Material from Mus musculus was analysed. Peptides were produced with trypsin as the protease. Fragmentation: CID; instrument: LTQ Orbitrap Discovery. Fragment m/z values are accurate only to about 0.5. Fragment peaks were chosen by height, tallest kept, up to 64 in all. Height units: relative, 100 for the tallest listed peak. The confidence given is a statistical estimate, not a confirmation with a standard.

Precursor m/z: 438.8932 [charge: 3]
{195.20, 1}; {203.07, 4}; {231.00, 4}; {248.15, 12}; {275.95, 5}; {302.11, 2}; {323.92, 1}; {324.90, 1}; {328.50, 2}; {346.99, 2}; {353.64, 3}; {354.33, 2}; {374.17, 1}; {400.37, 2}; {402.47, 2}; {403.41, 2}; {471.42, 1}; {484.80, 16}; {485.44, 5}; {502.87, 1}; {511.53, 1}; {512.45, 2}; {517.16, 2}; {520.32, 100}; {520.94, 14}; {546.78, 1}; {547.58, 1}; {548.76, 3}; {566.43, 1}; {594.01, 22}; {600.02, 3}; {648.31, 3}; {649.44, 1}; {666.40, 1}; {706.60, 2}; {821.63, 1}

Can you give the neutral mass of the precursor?
1313.658 Da [(m/z − 1.00728) × 3].

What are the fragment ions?
y6++ 353.64, y8++ 484.80, y9++ 520.32, y10++ 594.01, b2 275.95, b6-H2O 648.31, a2 248.15

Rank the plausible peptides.
#1 (cam)-AFAFDGFKAQR (85%)

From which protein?
Ryanodine receptor 2 (Ryr2, E9Q401), residues 1134 to 1144.

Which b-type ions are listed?
b2.